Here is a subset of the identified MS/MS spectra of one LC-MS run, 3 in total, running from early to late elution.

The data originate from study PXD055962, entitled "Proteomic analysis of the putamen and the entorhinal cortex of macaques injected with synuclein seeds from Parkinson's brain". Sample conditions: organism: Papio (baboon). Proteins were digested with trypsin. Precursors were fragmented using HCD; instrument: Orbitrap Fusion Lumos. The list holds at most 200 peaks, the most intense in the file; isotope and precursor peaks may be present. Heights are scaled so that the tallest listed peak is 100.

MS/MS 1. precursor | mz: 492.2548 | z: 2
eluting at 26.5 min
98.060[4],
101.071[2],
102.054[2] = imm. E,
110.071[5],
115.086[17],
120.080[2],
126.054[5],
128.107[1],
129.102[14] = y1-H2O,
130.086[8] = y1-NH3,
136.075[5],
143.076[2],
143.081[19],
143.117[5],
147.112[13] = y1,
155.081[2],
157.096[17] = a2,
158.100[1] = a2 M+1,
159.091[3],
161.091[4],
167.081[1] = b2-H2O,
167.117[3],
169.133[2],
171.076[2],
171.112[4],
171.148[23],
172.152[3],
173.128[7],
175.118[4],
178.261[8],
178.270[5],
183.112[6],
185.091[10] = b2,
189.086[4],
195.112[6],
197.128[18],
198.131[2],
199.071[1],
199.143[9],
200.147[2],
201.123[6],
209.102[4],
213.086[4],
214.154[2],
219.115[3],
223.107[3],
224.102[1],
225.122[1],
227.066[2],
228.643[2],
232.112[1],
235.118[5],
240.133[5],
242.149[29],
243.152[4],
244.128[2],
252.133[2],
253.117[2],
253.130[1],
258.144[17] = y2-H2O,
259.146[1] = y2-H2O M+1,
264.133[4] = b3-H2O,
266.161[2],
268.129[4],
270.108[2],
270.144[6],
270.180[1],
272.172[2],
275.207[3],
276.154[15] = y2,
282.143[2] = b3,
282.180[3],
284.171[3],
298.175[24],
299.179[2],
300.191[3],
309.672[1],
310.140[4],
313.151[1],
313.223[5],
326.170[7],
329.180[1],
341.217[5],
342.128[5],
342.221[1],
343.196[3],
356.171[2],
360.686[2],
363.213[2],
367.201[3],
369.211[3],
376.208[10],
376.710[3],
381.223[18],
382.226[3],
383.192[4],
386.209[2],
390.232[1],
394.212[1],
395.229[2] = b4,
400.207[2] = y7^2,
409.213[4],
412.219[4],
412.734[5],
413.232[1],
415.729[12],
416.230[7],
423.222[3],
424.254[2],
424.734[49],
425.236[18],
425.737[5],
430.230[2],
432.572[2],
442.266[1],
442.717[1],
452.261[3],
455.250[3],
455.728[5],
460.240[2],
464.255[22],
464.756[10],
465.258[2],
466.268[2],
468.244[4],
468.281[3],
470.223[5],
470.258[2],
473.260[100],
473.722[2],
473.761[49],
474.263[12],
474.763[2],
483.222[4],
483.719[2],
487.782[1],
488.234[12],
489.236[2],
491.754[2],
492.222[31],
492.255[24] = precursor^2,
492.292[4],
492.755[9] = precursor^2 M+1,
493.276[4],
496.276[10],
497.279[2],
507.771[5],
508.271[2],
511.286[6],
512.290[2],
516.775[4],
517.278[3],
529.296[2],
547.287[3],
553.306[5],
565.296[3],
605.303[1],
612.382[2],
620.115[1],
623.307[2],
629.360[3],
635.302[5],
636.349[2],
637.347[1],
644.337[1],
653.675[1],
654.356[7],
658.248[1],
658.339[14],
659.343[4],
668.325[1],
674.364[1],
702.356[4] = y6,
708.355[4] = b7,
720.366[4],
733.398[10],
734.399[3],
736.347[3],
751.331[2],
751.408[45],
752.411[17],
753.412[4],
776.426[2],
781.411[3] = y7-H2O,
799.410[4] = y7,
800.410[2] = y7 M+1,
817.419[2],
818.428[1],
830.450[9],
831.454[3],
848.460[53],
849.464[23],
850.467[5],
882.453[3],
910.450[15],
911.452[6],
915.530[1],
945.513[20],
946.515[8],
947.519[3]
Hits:
1. SPPLSPEEK (90%)
Modified residues: none
Calculated monoisotopic mass: 982.4971 Da
Cleavages seen: 5 of 8
Protein match: Jouberin (AHI1, A0A2I3M865)
Protein positions: 1123-1131
Observed mass: 982.495 Da
Further peaks fit a co-eluting peptide: AAVVTSPPPTTAPHK (3+, m/z 491.94): 143.081 = b2, 242.149 = b3, 284.171 = y2, 341.217 = b4, 381.223 = y3, 442.266 = b5, 452.261 = y4, 529.296 = b6, 553.306 = y5, 654.356 = y6, 751.408 = y7, 848.460 = y8, 945.513 = y9

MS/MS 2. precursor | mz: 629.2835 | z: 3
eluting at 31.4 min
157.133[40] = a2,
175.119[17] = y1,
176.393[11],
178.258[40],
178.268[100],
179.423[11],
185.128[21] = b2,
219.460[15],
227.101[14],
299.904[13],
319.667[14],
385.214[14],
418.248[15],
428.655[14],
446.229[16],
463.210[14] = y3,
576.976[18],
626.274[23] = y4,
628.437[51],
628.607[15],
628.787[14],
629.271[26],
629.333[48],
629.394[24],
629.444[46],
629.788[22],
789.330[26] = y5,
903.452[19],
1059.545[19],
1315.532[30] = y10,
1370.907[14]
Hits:
1. ALEEKPDDAQYYC[+57.0215]QR (90%)
Modified residues: carbamidomethylation on C13
Calculated monoisotopic mass: 1884.8312 Da
Cleavages seen: 6 of 14
Protein match: Protein SGT1 homolog (SUGT1, A0A8I5NCL0)
Protein positions: 37-51
Observed mass: 1884.829 Da

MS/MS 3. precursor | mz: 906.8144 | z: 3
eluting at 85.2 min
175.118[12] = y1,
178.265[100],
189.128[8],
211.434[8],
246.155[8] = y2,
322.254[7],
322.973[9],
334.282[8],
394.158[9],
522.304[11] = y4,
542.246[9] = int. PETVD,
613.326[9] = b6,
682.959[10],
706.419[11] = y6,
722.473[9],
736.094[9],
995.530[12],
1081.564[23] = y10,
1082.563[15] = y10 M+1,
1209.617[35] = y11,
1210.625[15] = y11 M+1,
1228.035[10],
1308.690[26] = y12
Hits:
1. VSPETVDSVIIGNVVQSSSNAIYLAR (90%)
Modified residues: none
Calculated monoisotopic mass: 2717.4236 Da
Cleavages seen: 8 of 25
Protein match: Acetyl-CoA acyltransferase 2 (ACAA2, A0A096MS27)
Protein positions: 46-71
Observed mass: 2717.421 Da